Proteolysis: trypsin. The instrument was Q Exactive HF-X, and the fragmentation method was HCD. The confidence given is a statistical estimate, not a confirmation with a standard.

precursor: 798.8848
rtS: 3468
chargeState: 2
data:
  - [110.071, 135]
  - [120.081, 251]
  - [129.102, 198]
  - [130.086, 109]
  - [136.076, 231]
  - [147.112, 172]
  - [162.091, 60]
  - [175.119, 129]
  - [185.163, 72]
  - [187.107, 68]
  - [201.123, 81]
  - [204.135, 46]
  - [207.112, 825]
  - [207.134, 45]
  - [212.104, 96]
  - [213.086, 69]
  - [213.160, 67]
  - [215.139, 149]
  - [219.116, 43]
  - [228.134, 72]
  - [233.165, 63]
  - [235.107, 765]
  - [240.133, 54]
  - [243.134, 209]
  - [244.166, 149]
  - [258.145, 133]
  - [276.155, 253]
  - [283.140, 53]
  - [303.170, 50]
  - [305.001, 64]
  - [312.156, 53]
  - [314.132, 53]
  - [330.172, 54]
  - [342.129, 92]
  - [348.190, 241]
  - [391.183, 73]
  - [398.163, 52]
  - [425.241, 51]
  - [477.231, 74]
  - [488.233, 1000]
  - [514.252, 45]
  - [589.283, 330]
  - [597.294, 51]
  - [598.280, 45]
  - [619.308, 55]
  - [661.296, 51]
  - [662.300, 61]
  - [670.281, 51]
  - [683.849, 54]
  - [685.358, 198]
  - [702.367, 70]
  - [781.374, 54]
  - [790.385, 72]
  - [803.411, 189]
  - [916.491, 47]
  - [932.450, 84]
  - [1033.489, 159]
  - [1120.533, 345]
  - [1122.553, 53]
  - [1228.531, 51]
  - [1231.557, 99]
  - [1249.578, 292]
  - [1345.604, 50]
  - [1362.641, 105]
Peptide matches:
- SFIESTETLTPDEK, 0.99
Elemental formula: C69H109N15O28
Theoretical neutral mass: 1595.7566 Da
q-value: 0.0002
Interpreted peaks: y1 at 147.112; y2 at 276.155; y3 at 391.183; y4 at 488.233; y5 at 589.283; y6 at 702.367; y7 at 803.411; y8 at 932.450; y9 at 1033.489; y10 at 1120.533; y11 at 1249.578; y12 at 1362.641; b2 at 235.107; b3 at 348.190; b4 at 477.231; y1-H2O at 129.102; y1-NH3 at 130.086; y2-H2O at 258.145; y11-H2O at 1231.557; a2 at 207.112; PD internal at 213.086; TL internal at 215.139; IE internal at 243.134; TPD internal at 314.132; PDE internal at 342.129; immonium F at 120.081